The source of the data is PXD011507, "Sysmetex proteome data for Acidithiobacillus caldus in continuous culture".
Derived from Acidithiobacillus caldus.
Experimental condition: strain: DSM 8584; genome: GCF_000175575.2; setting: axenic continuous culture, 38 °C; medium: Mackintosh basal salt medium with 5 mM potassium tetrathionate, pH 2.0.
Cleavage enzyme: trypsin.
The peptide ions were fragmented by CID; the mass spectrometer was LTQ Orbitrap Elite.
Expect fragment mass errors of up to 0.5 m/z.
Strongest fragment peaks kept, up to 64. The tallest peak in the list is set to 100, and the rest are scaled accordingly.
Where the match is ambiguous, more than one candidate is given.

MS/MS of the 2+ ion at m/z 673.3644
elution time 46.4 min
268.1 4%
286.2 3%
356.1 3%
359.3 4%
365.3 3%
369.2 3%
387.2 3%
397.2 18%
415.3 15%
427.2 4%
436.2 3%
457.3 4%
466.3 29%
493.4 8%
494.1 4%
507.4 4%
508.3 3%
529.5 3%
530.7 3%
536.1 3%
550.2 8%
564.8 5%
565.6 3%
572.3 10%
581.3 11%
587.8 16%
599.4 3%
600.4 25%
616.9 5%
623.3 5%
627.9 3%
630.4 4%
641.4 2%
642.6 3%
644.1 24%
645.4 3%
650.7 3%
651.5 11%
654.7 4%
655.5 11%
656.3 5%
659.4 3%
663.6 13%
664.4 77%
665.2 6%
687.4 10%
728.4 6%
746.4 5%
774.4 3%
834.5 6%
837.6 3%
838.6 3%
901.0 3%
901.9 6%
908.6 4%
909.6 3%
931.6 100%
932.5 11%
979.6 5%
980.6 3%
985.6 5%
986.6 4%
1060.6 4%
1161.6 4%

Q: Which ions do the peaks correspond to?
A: {"600.4": "y6", "687.4": "y7 +S", "834.5": "y8 +F", "931.6": "y9 +P", "466.3": "y9(2+)", "1060.6": "y10 +E", "1161.6": "y11 +T", "581.3": "y11(2+)", "616.9": "y12(2+) +A", "286.2": "b3 +LAT", "415.3": "b4 +E", "659.4": "b6 +PF", "746.4": "b7 +S", "572.3": "y11-H2O(2+)", "268.1": "b3-H2O", "397.2": "b4-H2O", "641.4": "b6-H2O", "728.4": "b7-H2O", "387.2": "a4", "664.4": "prec-H2O(2+)", "932.5": "y9 iso1"}

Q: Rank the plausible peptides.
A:
* LATEPFSPTGGLR | 99%

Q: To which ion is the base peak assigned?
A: Identity of m/z 931.6: y9 - the last 9 residues (PFSPTGGLR), charge 1+.

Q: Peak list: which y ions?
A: y6, y7, y8, y9, y10, y11 and y12.

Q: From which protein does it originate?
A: Dihydroxy-acid dehydratase (ilvD, A0A1E7YJZ1), residues 367 to 379.

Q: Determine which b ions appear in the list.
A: b3, b4, b6 and b7.